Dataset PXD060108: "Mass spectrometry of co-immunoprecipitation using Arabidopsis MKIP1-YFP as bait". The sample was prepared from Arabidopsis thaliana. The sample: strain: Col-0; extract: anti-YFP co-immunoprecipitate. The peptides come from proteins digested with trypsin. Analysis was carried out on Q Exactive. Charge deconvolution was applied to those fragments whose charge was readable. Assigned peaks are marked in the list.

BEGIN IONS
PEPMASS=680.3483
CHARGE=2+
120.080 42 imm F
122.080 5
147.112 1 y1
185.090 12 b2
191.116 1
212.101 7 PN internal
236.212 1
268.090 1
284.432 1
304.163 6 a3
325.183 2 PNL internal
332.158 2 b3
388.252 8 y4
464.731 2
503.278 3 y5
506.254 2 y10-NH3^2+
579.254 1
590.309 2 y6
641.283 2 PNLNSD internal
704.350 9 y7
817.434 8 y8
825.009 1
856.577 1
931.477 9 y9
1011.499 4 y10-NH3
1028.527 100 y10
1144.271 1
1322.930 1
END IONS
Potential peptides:
1) [Acetyl]-AAFPNLNSDAGLK | 99%
Calculated monoisotopic mass: 1358.6830 Da; Intensity explained: 93%; Bond coverage: 9 of 12; Measured neutral mass: 1358.682 Da